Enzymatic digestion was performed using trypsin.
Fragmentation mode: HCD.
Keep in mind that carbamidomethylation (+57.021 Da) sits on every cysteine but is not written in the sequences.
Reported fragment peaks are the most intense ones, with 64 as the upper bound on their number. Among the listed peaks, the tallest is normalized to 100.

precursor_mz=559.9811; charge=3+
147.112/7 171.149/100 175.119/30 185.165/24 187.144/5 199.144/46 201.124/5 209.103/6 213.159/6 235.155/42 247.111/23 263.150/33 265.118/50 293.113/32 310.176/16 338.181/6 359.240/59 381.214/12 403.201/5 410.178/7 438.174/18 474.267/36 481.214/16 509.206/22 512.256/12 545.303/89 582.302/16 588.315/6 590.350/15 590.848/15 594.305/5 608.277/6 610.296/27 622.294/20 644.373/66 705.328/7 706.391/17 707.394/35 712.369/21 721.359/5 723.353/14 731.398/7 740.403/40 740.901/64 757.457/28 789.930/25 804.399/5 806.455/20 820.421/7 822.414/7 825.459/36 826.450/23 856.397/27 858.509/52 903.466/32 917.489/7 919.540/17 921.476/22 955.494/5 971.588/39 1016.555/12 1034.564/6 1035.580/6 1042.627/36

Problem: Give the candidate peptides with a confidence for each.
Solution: VVGQDHALTIVADAIR, secure

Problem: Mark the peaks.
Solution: {"171.149": "a2", "545.303": "y5", "644.373": "y6", "740.901": "y14 2+ isotope", "359.240": "y3", "858.509": "y8", "199.144": "b2", "740.403": "y14 2+", "971.588": "y9", "1042.627": "y10", "474.267": "y4", "903.466": "b9-H2O", "175.119": "y1", "757.457": "y7", "789.930": "y15 2+", "185.165": "IV-CO internal", "921.476": "b9", "438.174": "GQDH internal", "590.848": "y11 2+ isotope", "590.350": "y11 2+", "1016.555": "b10-H2O", "731.398": "y14-H2O 2+", "213.159": "IV internal", "209.103": "HA internal", "1034.564": "b10"}

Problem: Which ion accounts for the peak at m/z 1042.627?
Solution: At m/z 1042.627: y10, corresponding to the last 10 residues (ALTIVADAIR), charge 1+.

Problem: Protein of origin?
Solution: Chaperone protein ClpB (clpB, Q6MIV0, Bdellovibrio bacteriovorus), residues 572 to 587.